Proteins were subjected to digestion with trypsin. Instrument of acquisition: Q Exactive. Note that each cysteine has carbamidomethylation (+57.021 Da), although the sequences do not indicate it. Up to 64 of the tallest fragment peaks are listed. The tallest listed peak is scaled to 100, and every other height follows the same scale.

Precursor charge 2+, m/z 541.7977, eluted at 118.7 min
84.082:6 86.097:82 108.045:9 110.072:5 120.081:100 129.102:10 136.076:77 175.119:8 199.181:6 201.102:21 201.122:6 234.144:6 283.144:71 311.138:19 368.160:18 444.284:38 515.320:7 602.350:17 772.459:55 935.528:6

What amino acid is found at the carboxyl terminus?
That is lysine (K).

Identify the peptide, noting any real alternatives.
* FYGLSAPLSK	0.99

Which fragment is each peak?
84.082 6 K-NH3 immonium
86.097 82 L/I immonium
108.045 9 ?
110.072 5 ?
120.081 100 F immonium
129.102 10 y(1)-H2O
136.076 77 Y immonium
175.119 8 ?
199.181 6 ?
201.102 21 ?
201.122 6 internal-LS
234.144 6 y(2)
283.144 71 a(2)
311.138 19 b(2)
368.160 18 b(3)
444.284 38 y(4)
515.320 7 y(5)
602.350 17 y(6)
772.459 55 y(8)
935.528 6 y(9)

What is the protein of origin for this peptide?
Calreticulin-like protein (THAPSDRAFT_34810, B8C4G1, Thalassiosira pseudonana), residues 73 to 82.

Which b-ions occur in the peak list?
b2 and b3.

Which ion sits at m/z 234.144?
Peak m/z 234.144 -> y(2): the last 2 residues (SK), charge 1+.

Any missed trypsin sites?
No.